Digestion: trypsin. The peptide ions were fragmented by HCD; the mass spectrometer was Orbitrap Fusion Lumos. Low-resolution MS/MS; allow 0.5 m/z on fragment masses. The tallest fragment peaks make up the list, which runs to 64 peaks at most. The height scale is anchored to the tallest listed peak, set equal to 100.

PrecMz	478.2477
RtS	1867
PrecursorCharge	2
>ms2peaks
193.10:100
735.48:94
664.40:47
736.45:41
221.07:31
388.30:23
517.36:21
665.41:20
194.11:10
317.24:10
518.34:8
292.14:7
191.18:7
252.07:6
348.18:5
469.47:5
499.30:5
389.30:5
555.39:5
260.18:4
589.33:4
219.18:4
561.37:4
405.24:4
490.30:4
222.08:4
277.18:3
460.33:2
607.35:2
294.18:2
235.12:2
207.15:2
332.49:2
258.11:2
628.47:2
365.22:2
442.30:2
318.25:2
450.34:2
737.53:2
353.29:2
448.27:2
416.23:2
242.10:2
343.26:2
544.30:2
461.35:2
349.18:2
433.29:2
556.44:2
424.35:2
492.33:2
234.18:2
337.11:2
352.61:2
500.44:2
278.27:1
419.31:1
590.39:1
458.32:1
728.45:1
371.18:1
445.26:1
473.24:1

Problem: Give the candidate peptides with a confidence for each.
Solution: GYAFEAGLK
Estimated probability: 99%

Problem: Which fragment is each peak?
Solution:
* 260.18 = y2
* 317.24 = y3
* 388.30 = y4
* 517.36 = y5
* 664.40 = y6
* 735.48 = y7
* 221.07 = b2
* 292.14 = b3
* 499.30 = y5-H2O
* 193.10 = a2
* 389.30 = y4 isotope
* 500.44 = y5-H2O isotope
* 518.34 = y5 isotope
* 665.41 = y6 isotope
* 736.45 = y7 isotope